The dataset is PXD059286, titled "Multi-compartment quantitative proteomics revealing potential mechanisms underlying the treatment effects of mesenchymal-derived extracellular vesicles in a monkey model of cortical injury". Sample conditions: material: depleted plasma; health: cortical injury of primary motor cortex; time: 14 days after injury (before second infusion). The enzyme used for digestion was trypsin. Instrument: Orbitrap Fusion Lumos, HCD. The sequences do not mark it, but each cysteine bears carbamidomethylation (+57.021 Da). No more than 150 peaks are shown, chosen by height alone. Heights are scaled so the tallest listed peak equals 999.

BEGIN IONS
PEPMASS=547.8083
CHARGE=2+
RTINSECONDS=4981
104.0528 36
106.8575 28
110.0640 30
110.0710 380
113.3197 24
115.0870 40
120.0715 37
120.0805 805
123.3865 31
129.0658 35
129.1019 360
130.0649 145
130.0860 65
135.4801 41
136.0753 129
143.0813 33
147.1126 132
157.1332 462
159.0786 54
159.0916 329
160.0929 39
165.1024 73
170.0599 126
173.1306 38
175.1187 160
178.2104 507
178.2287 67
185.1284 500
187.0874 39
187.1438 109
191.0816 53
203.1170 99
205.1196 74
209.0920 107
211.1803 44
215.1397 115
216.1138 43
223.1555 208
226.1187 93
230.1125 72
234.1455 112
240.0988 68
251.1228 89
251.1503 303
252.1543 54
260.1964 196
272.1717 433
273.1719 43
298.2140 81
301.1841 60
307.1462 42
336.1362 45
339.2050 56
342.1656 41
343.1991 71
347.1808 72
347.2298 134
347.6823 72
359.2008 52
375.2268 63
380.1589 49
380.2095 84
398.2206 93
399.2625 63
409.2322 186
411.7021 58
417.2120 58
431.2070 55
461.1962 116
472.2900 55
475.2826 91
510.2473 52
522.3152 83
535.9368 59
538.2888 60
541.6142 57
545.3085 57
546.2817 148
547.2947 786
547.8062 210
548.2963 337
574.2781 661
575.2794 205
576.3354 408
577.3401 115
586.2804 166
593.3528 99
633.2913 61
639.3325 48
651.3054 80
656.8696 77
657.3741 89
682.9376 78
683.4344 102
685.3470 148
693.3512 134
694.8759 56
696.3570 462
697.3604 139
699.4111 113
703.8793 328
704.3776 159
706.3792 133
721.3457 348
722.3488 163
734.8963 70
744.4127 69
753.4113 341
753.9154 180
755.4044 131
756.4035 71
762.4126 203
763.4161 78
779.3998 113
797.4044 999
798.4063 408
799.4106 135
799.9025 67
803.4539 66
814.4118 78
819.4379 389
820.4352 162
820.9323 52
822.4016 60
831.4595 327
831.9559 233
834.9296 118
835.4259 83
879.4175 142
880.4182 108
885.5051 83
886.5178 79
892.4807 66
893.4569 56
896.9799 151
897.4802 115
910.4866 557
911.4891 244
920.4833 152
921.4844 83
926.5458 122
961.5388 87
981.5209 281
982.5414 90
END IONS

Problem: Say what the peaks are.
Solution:
- y1-H2O, 129.1019
- y1-NH3, 130.0860
- immonium Y, 136.0753
- y1, 147.1126
- a2, 157.1332
- b2, 185.1284
- y2, 260.1964
- b3, 298.2140
- internal-AITG, 343.1991
- y3, 375.2268
- b4, 399.2625
- y4, 538.2888
- parent++, 547.8062
- y5, 639.3325
- y6, 696.3570
- y6 M+1, 697.3604
- y7-H2O, 779.3998
- y7, 797.4044
- y7 M+1, 798.4063
- y7 M+2, 799.4106
- y8-H2O, 892.4807
- y8-NH3, 893.4569
- y8, 910.4866
- y8 M+1, 911.4891
- y9, 981.5209

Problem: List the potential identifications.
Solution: LAITGTYDLK - 0.99
Probable second peptide in the scan: HLFMGVVSLRSPSGEALHPR, charge 4, m/z 548.30; its peaks: y1 175.1187, b2 251.1503, y2 272.1717, b3 398.2206, y3 409.2322, y4 522.3152, b5 586.2804, y5 593.3528, b6 685.3470